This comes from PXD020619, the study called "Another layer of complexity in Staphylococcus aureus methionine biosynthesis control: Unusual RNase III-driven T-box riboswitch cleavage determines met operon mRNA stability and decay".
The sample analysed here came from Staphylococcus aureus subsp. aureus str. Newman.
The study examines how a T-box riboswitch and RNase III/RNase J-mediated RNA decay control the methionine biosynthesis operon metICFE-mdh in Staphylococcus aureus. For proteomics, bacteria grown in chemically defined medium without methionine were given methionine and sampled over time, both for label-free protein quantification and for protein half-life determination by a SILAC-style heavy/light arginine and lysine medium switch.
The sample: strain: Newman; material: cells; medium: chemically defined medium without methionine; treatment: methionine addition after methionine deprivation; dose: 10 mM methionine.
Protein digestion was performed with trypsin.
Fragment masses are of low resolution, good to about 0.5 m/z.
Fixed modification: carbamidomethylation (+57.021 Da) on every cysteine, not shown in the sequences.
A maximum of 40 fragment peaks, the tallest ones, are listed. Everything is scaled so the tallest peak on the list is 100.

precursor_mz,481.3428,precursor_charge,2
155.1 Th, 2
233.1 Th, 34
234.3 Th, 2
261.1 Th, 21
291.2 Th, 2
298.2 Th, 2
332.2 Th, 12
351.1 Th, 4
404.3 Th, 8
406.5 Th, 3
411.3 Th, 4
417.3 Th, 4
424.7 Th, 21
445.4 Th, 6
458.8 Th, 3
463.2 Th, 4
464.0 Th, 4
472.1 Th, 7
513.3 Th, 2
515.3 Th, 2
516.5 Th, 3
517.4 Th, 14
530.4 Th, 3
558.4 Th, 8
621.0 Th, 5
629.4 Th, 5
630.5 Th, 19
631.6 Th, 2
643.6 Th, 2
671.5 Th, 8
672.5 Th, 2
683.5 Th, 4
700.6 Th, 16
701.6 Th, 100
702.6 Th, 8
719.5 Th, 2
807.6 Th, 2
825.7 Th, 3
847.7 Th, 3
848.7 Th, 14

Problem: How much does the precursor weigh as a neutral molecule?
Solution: Computed: 960.671 Da. Method: (m/z − 1.00728) × 2.

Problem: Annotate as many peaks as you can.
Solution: 155.1 is y1; 233.1 is a2; 261.1 is b2; 291.2 is y2; 332.2 is b3; 404.3 is y3; 424.7 is y7^2; 445.4 is b4; 517.4 is y4; 530.4 is a5; 558.4 is b5; 630.5 is y5; 631.6 is y5 M+1; 671.5 is b6; 672.5 is b6 M+1; 683.5 is y6-H2O; 701.6 is y6; 702.6 is y6 M+1; 807.6 is b7; 848.7 is y7

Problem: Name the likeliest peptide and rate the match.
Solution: LFALLIK(+8)K(+8) [99%]